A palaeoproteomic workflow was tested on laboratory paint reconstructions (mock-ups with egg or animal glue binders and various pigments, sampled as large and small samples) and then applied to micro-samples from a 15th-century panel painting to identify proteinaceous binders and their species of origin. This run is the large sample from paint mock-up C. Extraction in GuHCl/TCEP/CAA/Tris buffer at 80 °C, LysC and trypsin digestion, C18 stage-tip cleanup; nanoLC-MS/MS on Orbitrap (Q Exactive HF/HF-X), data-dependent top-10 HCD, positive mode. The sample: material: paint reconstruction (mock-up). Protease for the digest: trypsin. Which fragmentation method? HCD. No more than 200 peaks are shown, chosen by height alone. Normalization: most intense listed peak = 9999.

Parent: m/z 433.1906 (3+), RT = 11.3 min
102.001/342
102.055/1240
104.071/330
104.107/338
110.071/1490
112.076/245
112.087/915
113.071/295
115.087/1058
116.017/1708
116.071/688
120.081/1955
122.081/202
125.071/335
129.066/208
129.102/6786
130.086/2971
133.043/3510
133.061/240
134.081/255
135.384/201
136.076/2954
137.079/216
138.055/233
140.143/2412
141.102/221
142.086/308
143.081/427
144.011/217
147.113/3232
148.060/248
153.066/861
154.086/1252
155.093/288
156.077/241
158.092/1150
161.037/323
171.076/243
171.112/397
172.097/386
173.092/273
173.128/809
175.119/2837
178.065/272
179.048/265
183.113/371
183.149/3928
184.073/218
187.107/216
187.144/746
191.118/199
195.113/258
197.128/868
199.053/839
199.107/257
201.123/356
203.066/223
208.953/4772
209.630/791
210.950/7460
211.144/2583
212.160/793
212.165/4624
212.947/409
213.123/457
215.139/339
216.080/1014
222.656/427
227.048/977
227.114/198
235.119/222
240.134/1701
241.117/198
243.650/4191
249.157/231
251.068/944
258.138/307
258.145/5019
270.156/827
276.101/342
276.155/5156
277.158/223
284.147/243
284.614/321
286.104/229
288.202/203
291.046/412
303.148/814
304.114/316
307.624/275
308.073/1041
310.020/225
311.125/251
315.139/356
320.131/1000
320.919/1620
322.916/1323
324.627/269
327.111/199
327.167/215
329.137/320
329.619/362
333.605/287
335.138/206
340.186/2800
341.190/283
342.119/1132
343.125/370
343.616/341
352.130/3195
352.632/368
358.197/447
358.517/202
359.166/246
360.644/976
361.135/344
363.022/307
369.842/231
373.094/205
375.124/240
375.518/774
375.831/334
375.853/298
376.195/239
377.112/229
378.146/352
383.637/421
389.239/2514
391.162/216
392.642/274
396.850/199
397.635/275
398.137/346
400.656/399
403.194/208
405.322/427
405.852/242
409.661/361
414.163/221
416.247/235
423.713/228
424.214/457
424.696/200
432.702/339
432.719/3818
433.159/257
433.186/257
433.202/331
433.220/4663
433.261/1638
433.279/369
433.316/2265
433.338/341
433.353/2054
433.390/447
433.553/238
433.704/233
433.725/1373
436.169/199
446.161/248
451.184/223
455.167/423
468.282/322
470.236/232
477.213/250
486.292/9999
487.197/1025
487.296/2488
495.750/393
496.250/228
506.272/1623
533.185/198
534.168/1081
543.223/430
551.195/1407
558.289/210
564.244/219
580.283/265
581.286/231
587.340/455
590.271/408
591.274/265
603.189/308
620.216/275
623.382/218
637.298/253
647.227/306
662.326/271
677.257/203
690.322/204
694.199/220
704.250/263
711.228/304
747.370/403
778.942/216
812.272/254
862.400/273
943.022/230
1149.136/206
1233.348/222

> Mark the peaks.
imm E 102.055; y1-H2O 129.102; y1-NH3 130.086; a1 133.043; y1 147.113; y4^2 243.650; y2-H2O 258.145; b4^2 276.101; y2 276.155; y2 iso1 277.158; b2 308.073; internal-PIE 340.186; internal-PIE iso1 341.190; internal-DC[Carbamidomethyl]T 377.112; y3 389.239; internal-M[Oxidation]KD 391.162; b6-H2O^2 397.635; b3 436.169; b7-H2O^2 446.161; b7^2 455.167; y4-H2O 468.282; y4 486.292; b4-CH4SO 487.197; y4 iso1 487.296; y8^2 495.750; y8^2 iso1 496.250; b4-H2O 533.185; b4-NH3 534.168; b4 551.195; y5 587.340; b5-CH4SO 647.227; b5-NH3 694.199; b5 711.228; y6 747.370; b6 812.272; y7 862.400

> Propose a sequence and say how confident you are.
C[Carbamidomethyl]M[Oxidation]KDC[Carbamidomethyl]TPIEK
Chance of being right: 99%